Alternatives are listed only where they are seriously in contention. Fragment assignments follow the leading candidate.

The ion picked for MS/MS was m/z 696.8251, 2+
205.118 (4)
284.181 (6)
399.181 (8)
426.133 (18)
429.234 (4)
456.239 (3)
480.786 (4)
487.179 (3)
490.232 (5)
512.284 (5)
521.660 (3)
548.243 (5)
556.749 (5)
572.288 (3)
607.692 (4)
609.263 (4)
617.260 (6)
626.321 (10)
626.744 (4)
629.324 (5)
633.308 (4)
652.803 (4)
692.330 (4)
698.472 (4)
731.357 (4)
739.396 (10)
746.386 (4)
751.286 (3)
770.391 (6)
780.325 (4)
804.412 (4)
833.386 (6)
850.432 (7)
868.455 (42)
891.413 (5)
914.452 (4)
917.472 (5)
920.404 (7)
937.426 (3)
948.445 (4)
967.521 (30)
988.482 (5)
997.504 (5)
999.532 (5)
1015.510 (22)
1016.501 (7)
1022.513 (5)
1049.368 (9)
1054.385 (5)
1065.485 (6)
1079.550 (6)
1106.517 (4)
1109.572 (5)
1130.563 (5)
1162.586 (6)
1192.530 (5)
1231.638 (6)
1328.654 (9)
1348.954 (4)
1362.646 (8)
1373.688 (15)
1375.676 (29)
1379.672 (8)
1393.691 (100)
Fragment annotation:
| m/z | ion |
|---|---|
| 512.284 | y4 |
| 626.321 | y5 +N |
| 739.396 | y6 +I |
| 868.455 | y7 +E |
| 967.521 | y8 +V |
| 1130.563 | y9 +Y |
| 426.133 | b3 +M(+15.99)DY |
| 850.432 | y7-H2O |
Top hit: M(+15.99)DYVEINIDHK (prob. 99%)
PTMs: oxidation on M1; Intensity explained: 23%; Cleavages seen: 6 of 10; Protein match: Vigilin (HDLBP, Q00341); Organism: Homo sapiens; Measured neutral mass: 1391.636 Da; Stretches of unproven order: M1-D2, I8-K11

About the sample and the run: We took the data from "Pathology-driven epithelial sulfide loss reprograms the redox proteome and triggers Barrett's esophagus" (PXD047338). Organism: Homo sapiens. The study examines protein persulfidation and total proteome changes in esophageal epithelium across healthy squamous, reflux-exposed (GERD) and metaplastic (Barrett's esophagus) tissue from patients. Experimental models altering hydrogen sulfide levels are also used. Experimental condition: material: esophageal biopsy. Enzymatic digestion was performed using trypsin. What were the spectra measured on? timsTOF Pro 2.